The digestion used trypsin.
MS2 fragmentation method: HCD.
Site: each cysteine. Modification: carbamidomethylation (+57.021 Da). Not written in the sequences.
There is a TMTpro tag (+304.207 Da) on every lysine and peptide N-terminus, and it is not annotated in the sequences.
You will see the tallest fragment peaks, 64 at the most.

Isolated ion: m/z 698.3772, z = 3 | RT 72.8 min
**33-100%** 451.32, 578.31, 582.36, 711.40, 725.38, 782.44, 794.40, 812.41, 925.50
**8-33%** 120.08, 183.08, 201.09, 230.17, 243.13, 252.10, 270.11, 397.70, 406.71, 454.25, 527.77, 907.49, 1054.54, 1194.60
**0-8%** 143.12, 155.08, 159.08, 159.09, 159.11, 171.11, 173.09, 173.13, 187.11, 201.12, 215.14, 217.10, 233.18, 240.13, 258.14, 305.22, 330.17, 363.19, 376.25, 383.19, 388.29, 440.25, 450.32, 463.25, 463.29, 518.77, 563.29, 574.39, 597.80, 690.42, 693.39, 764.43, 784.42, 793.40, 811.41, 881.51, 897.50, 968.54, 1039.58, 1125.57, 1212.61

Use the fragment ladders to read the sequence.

The precursor sits at m/z 698.3772 with charge 3+, so the neutral mass is 2092.110 Da.

y ladder, read from the C-terminal end, beginning with water plus a proton (19.018):
y1 451.32: +432.30 = K(+304.21)
y2 582.36: +131.04 = M
y3 711.40: +129.04 = E
y4 782.44: +71.04 = A
y5 881.51: +99.07 = V
y6 968.54: +87.03 = S
y7 1039.58: +71.04 = A
The whole peptide (MH+) lies 1053.54 above the last y ion, matching a stretch that the mass alone does not identify

b series, N-terminal residue first, counted from a proton (1.007):
b1 376.25: +375.24 = A with the terminal +304.21
b2 463.29: +87.04 = S
b3 578.31: +115.02 = D
b4 725.38: +147.07 = F
b5 812.41: +87.03 = S
b6 925.50: +113.09 = L/I
b7 1054.54: +129.04 = E
b8 1125.57: +71.03 = A
b9 1212.61: +87.04 = S

The sequence assigned to this spectrum is ASDFSLEASVAEMK, and its computed mass is 2092.101 Da. Telling L from I takes more than these masses.

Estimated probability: 99%
Marked peaks: 120.08 F immonium, 143.12 internal-VA-CO, 159.08 internal-AS, 159.11 internal-SV-CO, 171.11 internal-VA, 173.09 internal-EA-CO, 173.13 internal-SL-CO, 183.08 internal-EA-H2O, 187.11 internal-SV, 201.09 internal-EA, 201.12 internal-SL, 215.14 internal-LE-CO, 240.13 internal-ASV-H2O, 243.13 internal-LE, 258.14 internal-ASV, 305.22 intact tag, 330.17 internal-SLE, 376.25 b_1, 451.32 y_1, 463.29 b_2, 578.31 b_3, 582.36 y_2, 693.39 y_3-H2O, 711.40 y_3, 725.38 b_4, 764.43 y_4-H2O, 782.44 y_4, 794.40 b_5-H2O, 812.41 b_5, 881.51 y_5, 897.50 a_6, 907.49 b_6-H2O, 925.50 b_6, 968.54 y_6, 1039.58 y_7, 1054.54 b_7, 1125.57 b_8, 1194.60 b_9-H2O, 1212.61 b_9